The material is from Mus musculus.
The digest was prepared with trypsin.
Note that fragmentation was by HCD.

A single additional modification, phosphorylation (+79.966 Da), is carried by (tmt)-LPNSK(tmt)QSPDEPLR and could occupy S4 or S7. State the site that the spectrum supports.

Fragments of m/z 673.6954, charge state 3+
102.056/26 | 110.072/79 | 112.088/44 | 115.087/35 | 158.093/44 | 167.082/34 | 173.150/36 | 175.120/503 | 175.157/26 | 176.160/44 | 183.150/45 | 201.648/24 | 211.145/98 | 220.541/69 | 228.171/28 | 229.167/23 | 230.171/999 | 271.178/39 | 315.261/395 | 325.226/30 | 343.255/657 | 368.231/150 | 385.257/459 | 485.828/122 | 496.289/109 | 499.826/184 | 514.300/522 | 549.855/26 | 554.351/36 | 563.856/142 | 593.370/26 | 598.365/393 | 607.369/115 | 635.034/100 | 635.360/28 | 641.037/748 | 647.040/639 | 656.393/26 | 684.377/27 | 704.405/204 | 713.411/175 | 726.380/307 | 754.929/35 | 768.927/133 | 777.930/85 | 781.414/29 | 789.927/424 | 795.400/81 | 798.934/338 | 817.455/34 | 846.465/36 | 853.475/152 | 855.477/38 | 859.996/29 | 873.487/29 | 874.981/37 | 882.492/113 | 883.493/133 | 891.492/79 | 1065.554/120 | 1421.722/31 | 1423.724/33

For b5++ at 499.826 and b6++ at 563.856, S7 gives a match and placement on S4 gives none. The position is S7, as in (tmt)-LPNSK(tmt)QS(ph)PDEPLR.

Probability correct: 0.99
Explained peaks:
mz,ion
175.12,y1
385.26,y3
514.30,y4
726.38,y6
343.26,b1
554.35,b3
499.83,b5++
563.86,b6++
158.09,y1-NH3
271.18,y2-NH3
368.23,y3-NH3
496.29,y4-H2O
795.40,y7-H3PO4
684.38,y10-H3PO4++
789.93,y12-H3PO4++
598.37,b7-H3PO4++
704.41,b9-H3PO4++
768.93,b10-H3PO4++
817.46,b11-H3PO4++
315.26,a1
641.04,prec-H3PO4+++
183.15,PL-CO internal
211.15,PL internal
656.39,PNSK(tmt) internal
102.06,immonium E
112.09,immonium R-NH3
230.17,cleaved tag